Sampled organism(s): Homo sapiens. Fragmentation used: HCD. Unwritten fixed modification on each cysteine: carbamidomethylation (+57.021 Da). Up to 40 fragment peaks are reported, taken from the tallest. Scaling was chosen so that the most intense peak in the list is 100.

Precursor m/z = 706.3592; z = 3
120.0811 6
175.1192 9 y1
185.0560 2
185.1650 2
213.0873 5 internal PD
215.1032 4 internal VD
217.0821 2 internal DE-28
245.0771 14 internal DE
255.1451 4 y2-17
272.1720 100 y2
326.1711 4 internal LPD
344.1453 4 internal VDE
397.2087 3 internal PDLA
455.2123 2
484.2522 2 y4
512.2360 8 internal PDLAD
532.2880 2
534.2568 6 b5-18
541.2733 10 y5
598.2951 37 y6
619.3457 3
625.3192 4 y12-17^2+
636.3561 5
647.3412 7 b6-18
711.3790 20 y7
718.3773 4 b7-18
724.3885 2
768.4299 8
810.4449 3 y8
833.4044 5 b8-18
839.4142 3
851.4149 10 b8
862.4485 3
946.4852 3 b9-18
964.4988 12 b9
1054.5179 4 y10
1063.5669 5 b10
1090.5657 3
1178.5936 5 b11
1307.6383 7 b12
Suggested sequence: EPLPDLADLVDEVIGGPDPR, probability 0.90
Modified residues: none | Molecular formula: C93H149N23O33 | Share of listed intensity explained: 88% | Bonds covered: 11 of 19 | Organism: Homo sapiens | Precursor neutral mass: 2116.056 Da | Order taken from the database: E1-D8, P17-D18